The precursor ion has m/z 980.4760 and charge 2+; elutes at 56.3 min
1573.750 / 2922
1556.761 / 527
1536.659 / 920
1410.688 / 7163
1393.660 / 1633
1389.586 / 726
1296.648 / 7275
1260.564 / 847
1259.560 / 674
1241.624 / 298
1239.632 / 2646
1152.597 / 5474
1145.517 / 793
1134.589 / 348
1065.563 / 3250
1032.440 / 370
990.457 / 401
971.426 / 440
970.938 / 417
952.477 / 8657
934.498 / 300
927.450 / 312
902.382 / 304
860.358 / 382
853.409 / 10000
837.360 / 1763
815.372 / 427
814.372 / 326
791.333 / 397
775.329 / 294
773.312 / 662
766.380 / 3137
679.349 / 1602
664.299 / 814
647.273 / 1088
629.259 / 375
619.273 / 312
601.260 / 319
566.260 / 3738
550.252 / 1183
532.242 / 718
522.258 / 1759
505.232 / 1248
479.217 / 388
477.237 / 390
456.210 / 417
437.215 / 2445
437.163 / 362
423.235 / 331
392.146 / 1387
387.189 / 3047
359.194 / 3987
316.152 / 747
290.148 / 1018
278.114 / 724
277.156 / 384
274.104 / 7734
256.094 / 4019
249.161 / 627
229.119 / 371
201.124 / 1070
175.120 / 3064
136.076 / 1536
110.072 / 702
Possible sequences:
* ASDLYNGSSIVSSIEFDR (99%)
Monoisotopic mass: 1958.9222 Da; Mass error: +7.8 ppm; Bonds covered: 15 of 17; Protein: E3 ubiquitin-protein ligase COP1 (COP1, Q8NHY2); Location: 414-431; Observed mass: 1958.937 Da
Marked peaks:
| m/z | ion |
|---|---|
| 853.409 | y7 |
| 952.477 | y8 |
| 274.104 | b3 |
| 1296.648 | y12 |
| 1410.688 | y13 |
| 1152.597 | y10 |
| 256.094 | b3-H2O |
| 359.194 | a4 |
| 566.260 | y4 |
| 1065.563 | y9 |
| 766.380 | y6 |
| 175.120 | y1 |
| 387.189 | b4 |
| 1573.750 | y14 |
| 1239.632 | y11 |
| 437.215 | y3 |
| 522.258 | a5 |
| 1393.660 | y13-NH3 |
| 679.349 | y5 |
| 136.076 | immonium Y |
| 392.146 | internal EFD |
| 505.232 | internal IEFD |
| 550.252 | b5 |
| 647.273 | b6-NH3 |
| 201.124 | internal SI |
| 290.148 | y2 |
| 664.299 | b6 |
| 316.152 | internal SDL |
| 278.114 | internal YN |
| 532.242 | b5-H2O |
| 249.161 | internal LY-CO |
| 990.457 | b10-H2O |
| 791.333 | b8-NH3 |
| 477.237 | internal SIEF |
| 479.217 | internal SDLY |
| 277.156 | internal LY |
| 229.119 | internal DL |
| 1134.589 | y10-H2O |

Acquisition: Species sampled: Homo sapiens. MS2 fragmentation method: HCD.